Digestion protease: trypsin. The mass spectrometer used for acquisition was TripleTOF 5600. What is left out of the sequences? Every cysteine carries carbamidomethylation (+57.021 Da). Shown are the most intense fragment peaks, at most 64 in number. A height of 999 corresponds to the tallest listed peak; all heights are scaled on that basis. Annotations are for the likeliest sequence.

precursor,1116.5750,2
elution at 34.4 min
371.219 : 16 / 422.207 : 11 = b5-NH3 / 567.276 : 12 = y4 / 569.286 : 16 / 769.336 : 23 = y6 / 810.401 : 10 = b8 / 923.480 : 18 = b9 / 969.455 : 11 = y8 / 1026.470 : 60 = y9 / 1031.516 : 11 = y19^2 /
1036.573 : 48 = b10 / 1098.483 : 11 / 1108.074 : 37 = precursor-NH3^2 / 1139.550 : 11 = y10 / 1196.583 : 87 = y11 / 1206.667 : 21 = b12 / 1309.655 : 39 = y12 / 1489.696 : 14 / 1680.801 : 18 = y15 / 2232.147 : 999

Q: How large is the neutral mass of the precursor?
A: Take the m/z, subtract 1.00728, multiply what remains by 2, and you get 2231.135 Da.

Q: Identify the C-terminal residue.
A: K, that is, lysine.

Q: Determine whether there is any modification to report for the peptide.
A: No.

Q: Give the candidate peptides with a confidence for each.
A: LGPNGIEEILGLGSLSDYEQK
ID confidence: 99%

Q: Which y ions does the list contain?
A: y4, y6, y8, y9, y10, y11, y12, y15 and y19.

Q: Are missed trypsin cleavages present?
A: Zero missed sites.

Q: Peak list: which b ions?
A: b8, b9, b10 and b12.

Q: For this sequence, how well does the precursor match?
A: From the calculated m/z, 1116.5733, an error of +1.5 ppm follows.